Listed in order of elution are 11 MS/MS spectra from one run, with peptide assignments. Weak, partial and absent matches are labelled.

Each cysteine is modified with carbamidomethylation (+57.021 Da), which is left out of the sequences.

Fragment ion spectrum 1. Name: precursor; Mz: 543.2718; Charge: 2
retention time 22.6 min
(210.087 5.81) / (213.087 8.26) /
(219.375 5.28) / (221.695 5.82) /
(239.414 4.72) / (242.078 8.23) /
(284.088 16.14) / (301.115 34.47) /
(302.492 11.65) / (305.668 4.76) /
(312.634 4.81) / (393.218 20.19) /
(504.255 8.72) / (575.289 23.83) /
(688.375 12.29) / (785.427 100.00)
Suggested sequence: NGEPLASQNR 90%
Calculated mass: 1084.5261 Da
Error: +2.7 ppm
Cleavages seen: 4 of 9
Measured neutral mass: 1084.529 Da
Annotation:
m/z 504.26: y_4
m/z 575.29: y_5
m/z 688.38: y_6
m/z 785.43: y_7
m/z 393.22: y_7^2
m/z 301.12: b_3
m/z 284.09: b_3-NH3

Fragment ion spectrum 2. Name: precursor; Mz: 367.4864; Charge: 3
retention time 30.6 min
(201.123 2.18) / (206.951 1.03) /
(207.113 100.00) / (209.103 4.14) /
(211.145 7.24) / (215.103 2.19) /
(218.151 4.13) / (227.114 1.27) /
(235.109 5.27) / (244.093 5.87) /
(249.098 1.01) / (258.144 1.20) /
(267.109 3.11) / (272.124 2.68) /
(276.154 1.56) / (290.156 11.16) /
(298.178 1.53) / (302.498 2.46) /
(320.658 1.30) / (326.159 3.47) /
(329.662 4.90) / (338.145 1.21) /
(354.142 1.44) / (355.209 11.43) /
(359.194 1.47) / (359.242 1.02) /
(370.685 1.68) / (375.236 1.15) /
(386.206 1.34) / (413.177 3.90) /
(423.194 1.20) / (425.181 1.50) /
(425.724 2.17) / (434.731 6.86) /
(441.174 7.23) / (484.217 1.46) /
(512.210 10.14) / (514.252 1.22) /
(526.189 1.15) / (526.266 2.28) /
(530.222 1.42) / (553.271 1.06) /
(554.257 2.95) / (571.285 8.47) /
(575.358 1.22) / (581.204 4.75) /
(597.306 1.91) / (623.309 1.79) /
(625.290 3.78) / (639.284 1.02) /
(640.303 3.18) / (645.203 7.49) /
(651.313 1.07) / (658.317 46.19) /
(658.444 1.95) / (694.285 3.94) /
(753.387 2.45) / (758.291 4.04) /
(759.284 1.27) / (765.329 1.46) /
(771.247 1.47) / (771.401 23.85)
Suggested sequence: SVAMCEM[+15.9949]EK 80% or something else 20%
Measured neutral mass: 1099.437 Da
Annotation:
m/z 276.15: y_2
m/z 423.19: y_3
m/z 258.14: b_3
m/z 359.19: y_3-CH4SO
Likely co-fragmented peptide: SFPLSSEHAK [z=3] - y_2 218.15, b_2 235.11, y_3 355.21, y_5 571.29, y_6 658.32, y_7 771.40

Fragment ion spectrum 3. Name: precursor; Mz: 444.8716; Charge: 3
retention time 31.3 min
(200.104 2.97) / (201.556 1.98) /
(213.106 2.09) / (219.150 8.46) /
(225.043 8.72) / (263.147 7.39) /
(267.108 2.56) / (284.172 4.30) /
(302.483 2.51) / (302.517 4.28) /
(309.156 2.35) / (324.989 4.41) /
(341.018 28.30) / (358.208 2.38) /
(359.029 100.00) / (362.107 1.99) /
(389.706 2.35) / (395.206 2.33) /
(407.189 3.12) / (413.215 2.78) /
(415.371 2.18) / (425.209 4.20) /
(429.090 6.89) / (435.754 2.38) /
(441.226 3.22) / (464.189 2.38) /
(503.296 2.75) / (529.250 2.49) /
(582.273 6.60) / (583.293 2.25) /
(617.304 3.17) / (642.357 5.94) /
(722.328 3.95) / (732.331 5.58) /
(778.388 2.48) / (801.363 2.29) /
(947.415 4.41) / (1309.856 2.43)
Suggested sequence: WAQSQDGFEHK 90%
Calculated mass: 1331.5895 Da
Error: +2.6 ppm
Cleavages seen: 5 of 10
Measured neutral mass: 1331.593 Da
Annotation:
m/z 284.17: y_2
m/z 413.22: y_3
m/z 617.30: y_5
m/z 309.16: y_5^2
m/z 732.33: y_6
m/z 947.42: y_8
m/z 395.21: y_3-H2O

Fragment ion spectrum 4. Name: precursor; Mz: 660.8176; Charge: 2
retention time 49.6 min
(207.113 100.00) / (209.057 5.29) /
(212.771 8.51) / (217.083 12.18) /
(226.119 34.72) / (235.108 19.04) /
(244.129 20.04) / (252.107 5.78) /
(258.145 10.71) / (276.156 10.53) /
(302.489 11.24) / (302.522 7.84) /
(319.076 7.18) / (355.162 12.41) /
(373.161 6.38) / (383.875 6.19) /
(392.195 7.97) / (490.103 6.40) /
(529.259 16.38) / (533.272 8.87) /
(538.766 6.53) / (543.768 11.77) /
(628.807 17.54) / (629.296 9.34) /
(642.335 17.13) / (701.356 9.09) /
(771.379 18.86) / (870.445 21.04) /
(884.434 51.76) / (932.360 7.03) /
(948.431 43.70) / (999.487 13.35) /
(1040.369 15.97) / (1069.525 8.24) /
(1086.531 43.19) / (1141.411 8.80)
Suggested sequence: SFSEVELHNMK 99%
Calculated mass: 1319.6180 Da
Error: +2.0 ppm
Cleavages seen: 7 of 10
Measured neutral mass: 1319.621 Da
Annotation:
m/z 392.20: y_3
m/z 529.26: y_4
m/z 642.34: y_5
m/z 771.38: y_6
m/z 870.45: y_7
m/z 999.49: y_8
m/z 1086.53: y_9
m/z 543.77: y_9^2
m/z 235.11: b_2
m/z 207.11: a_2
m/z 217.08: int(SE)
m/z 252.11: int(HN)

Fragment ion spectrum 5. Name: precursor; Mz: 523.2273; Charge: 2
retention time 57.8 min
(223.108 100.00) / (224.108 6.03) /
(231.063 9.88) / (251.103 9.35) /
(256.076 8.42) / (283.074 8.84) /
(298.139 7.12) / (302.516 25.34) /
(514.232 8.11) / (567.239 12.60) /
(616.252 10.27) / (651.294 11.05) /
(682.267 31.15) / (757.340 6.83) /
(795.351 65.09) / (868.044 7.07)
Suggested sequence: YSGSKTDSSN 60% or something else 40%
Measured neutral mass: 1044.440 Da
Annotation:
m/z 651.29: y_6
m/z 795.35: y_8
m/z 251.10: b_2
m/z 223.11: a_2

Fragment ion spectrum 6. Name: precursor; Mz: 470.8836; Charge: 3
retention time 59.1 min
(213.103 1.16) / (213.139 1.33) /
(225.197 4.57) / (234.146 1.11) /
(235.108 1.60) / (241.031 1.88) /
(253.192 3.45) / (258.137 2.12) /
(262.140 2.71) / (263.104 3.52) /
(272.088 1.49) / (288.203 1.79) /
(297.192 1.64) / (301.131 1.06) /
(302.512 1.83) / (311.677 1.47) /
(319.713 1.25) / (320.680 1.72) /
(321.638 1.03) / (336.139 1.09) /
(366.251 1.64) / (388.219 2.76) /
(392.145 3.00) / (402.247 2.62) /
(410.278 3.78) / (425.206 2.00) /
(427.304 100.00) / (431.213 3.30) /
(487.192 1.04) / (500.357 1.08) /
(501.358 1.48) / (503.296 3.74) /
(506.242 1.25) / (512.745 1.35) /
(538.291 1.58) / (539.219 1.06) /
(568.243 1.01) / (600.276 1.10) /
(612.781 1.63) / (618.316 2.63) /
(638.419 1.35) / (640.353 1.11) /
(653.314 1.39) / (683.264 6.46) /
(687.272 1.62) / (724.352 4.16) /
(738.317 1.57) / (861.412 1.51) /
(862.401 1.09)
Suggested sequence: WAEYHADIYDK 90%
Calculated mass: 1409.6252 Da
Error: +2.7 ppm
Cleavages seen: 8 of 10
Measured neutral mass: 1409.629 Da
Annotation:
m/z 262.14: y_2
m/z 425.21: y_3
m/z 213.10: y_3^2
m/z 538.29: y_4
m/z 653.31: y_5
m/z 724.35: y_6
m/z 861.41: y_7
m/z 431.21: y_7^2
m/z 512.75: y_8^2
m/z 612.78: y_10^2

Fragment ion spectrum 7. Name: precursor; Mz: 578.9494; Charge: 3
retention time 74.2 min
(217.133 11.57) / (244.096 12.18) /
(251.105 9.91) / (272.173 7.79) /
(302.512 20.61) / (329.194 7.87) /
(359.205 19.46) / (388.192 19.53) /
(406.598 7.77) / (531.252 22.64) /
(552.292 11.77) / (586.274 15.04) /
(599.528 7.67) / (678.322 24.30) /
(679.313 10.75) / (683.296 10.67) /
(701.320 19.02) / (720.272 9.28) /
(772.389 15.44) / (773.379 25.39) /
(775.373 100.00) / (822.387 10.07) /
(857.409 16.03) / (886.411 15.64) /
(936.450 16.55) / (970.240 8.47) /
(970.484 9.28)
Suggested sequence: LASSTDGSLQPFGDSPR 90%
Calculated mass: 1733.8220 Da
Error: +2.5 ppm
Cleavages seen: 5 of 16
Measured neutral mass: 1733.826 Da
Annotation:
m/z 272.17: y_2
m/z 359.21: y_3
m/z 531.25: y_5
m/z 678.32: y_6
m/z 775.37: y_7
m/z 388.19: y_7^2
m/z 886.41: y_8-NH3
m/z 701.32: b_8-H2O

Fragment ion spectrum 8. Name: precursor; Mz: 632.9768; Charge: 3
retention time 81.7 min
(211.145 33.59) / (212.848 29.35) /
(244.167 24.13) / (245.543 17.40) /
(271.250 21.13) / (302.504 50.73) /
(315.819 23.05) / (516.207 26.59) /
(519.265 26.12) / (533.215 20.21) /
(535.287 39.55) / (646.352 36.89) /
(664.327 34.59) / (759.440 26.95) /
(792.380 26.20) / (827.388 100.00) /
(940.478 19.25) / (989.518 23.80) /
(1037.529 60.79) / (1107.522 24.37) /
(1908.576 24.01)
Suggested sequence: AFNNAGEGVPLYESATTR 90%
Calculated mass: 1895.9014 Da
Error: +3.8 ppm
Cleavages seen: 5 of 17
Measured neutral mass: 1895.909 Da
Annotation:
m/z 535.29: y_5
m/z 664.33: y_6
m/z 827.39: y_7
m/z 940.48: y_8
m/z 1037.53: y_9
m/z 519.27: y_9^2
m/z 211.15: int(PL)

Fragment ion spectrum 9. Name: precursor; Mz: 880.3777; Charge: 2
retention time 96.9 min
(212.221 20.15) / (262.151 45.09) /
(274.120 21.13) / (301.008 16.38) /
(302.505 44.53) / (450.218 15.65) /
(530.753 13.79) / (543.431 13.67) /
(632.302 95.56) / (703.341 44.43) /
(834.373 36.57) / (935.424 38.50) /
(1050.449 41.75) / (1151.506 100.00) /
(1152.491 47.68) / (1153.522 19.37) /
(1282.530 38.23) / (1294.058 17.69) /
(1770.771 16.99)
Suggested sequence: FGSWMTDTMAPSADSR 99%
Calculated mass: 1758.7342 Da
Error: +3.8 ppm
Cleavages seen: 8 of 15
Measured neutral mass: 1758.741 Da
Annotation:
m/z 262.15: y_2
m/z 632.30: y_6
m/z 703.34: y_7
m/z 834.37: y_8
m/z 935.42: y_9
m/z 1050.45: y_10
m/z 1151.51: y_11
m/z 1282.53: y_12
m/z 274.12: b_3-H2O

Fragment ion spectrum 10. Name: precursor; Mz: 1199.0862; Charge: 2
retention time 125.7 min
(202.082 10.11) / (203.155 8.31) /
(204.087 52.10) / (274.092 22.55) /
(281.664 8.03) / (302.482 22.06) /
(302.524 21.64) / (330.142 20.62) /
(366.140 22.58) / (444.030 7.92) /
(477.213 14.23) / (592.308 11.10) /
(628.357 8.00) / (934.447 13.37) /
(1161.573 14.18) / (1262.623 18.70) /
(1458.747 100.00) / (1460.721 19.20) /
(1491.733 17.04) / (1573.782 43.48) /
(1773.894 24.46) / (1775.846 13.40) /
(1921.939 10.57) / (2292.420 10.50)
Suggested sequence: SNQFFSLDPVTGAVTTAEELDR 90%
Calculated mass: 2396.1496 Da
Error: +3.4 ppm
Cleavages seen: 9 of 21
Measured neutral mass: 2396.158 Da
Annotation:
m/z 934.45: y_8
m/z 1161.57: y_11
m/z 1262.62: y_12
m/z 1458.75: y_14
m/z 1573.78: y_15
m/z 1773.89: y_17
m/z 202.08: b_2
m/z 330.14: b_3
m/z 477.21: b_4

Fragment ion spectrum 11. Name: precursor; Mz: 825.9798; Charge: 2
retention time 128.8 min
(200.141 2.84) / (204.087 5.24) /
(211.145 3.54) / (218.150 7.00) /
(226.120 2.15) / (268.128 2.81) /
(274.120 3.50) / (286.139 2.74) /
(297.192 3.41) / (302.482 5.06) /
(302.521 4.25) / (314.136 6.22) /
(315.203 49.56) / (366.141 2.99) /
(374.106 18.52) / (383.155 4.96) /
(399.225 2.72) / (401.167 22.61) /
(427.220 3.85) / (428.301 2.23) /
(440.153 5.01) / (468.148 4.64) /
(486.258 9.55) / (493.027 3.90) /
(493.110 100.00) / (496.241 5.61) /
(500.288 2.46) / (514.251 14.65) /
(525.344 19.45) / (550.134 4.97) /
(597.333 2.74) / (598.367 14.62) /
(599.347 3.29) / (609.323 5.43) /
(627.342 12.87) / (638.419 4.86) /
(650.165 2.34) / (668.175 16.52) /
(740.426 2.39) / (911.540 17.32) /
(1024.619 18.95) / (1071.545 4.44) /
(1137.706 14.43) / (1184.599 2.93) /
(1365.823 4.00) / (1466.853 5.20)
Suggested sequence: SPTDILISWLPIPAK 99%
Calculated mass: 1649.9392 Da
Error: +3.5 ppm
Cleavages seen: 10 of 14
Measured neutral mass: 1649.945 Da
Annotation:
m/z 218.15: y_2
m/z 315.20: y_3
m/z 525.34: y_5
m/z 638.42: y_6
m/z 911.54: y_8
m/z 1024.62: y_9
m/z 1137.71: y_10
m/z 1365.82: y_12
m/z 1466.85: y_13
m/z 286.14: b_3
m/z 401.17: b_4
m/z 514.25: b_5
m/z 627.34: b_6
m/z 740.43: b_7
m/z 200.14: y_2-H2O
m/z 297.19: y_3-H2O
m/z 268.13: b_3-H2O
m/z 383.16: b_4-H2O
m/z 496.24: b_5-H2O
m/z 609.32: b_6-H2O
m/z 486.26: a_5
m/z 211.15: int(LP)
m/z 274.12: int(SW)
m/z 314.14: int(PTD)
m/z 427.22: int(PTDI)
m/z 500.29: int(LISW)

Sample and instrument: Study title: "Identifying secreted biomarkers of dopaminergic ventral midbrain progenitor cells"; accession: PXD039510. The analysed material came from Homo sapiens. Secreted proteins from human embryonic stem cell-derived caudal (dopaminergic) and rostral ventral midbrain progenitor cultures were compared by shotgun proteomics to find supernatant biomarkers for quality control of cell therapy products for Parkinson's disease. The two variants differ only by FGF8b addition at day 9 for the caudal condition; global supernatant and extracellular-vesicle enriched fractions were analysed. enzyme=trypsin. The peptide ions were fragmented by HCD.